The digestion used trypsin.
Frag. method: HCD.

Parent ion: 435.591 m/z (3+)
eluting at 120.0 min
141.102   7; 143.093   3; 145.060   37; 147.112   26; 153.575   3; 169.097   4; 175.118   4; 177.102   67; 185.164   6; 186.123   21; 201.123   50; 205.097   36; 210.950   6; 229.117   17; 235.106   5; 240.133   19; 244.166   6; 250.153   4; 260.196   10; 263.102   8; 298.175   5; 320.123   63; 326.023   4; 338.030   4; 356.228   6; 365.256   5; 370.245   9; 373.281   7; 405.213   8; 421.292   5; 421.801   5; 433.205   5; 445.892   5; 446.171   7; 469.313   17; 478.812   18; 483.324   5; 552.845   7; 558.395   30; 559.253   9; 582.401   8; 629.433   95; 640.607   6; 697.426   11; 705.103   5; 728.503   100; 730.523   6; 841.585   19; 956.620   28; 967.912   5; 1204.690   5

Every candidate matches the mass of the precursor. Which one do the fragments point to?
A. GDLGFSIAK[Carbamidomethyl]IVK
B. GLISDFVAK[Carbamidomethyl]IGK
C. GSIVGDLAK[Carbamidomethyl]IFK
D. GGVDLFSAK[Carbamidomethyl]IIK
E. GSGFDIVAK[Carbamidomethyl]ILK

Result: E, GSGFDIVAK[Carbamidomethyl]ILK.

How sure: probable, 90%
Assigned peaks:
- 147.112: y1
- 260.196: y2
- 373.281: y3
- 558.395: y4
- 629.433: y5
- 728.503: y6
- 841.585: y7
- 421.292: y7++
- 956.620: y8
- 478.812: y8++
- 145.060: b2
- 446.171: b5-H2O
- 559.253: b6-H2O
- 177.102: internal GF-CO
- 201.123: internal DI-CO
- 205.097: internal GF
- 229.117: internal DI
- 235.106: internal FD-CO
- 263.102: internal FD
- 320.123: internal GFD
- 356.228: internal VAK[Carbamidomethyl]
- 370.245: internal AK[Carbamidomethyl]I
- 433.205: internal GFDI
- 469.313: internal IVAK[Carbamidomethyl]